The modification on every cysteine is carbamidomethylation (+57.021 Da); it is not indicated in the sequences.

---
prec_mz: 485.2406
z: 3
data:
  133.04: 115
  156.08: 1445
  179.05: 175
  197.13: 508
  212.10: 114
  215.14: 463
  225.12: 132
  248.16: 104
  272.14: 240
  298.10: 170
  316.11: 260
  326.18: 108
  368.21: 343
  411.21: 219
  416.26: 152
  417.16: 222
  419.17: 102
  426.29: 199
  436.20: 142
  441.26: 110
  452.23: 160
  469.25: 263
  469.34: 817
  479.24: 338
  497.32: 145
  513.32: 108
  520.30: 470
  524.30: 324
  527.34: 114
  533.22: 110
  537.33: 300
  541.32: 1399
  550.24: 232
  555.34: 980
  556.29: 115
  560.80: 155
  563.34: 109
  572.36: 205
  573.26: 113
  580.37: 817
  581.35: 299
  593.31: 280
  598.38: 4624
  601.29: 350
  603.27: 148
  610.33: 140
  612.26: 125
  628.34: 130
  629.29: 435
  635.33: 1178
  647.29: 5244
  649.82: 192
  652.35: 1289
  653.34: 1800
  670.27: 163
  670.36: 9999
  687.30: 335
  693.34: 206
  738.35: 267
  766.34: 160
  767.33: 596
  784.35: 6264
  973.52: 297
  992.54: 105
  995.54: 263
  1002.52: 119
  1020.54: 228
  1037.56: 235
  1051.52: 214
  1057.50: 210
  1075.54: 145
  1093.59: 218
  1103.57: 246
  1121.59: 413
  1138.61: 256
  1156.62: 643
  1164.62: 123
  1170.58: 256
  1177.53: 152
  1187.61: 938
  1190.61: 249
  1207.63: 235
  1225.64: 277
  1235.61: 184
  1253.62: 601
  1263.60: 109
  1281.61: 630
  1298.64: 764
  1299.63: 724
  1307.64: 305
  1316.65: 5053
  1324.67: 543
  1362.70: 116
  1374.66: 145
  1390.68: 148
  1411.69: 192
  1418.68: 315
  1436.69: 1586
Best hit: EIRRDPNRTCH
P(correct): 0.99
Next best: none close
Molecular formula: C57H96N24O19S
Mass error: -0.3 ppm
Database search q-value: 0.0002
Source protein: Large ribosomal subunit protein uL2 C-terminal domain-containing protein (mrpl-2, O45110)
Position in protein: 109-119
Measured neutral mass: 1452.700 Da
Peptide ends: one end was not made by the enzyme
Peak annotations:
133.04 immonium C(cam)
156.08 y1
212.10 int PN
215.14 a2
225.12 b2-H2O
272.14 int RD
298.10 y2-H2O
316.11 y2
368.21 int PNR
417.16 y3
426.29 int IRR
469.25 int PNRT
479.24 precursor-H2O^3
527.34 a4
537.33 b4-H2O
541.32 int IRRD
555.34 b4
560.80 b9-H2O^2
573.26 y4
629.29 int PNRTC
649.82 b10^2
652.35 b5-H2O
653.34 b5-NH3
670.27 y5-NH3
670.36 b5
687.30 y5
766.34 y6-H2O
767.33 y6-NH3
784.35 y6
1020.54 b8-NH3
1037.56 b8
1121.59 b9-NH3
1138.61 b9
1281.61 b10-NH3
1298.64 b10
1307.64 y10-NH3
1324.67 y10

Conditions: The sample originates from Caenorhabditis elegans. Recorded for this sample: strain: syp-4::ha(ie29); gfp::cosa-1(meIs8); genotype: HA-tagged SYP-4, GFP-tagged COSA-1; material: meiotic nuclei from germline; time: young adult (48 hours after L1); medium: peptone-enriched nematode growth medium with E. coli OP50; treatment: bait: anti-HA antibody (SYP-4::HA); extract: anti-HA immunoprecipitation, in-gel digestion. The peptides result from digestion with chymotrypsin.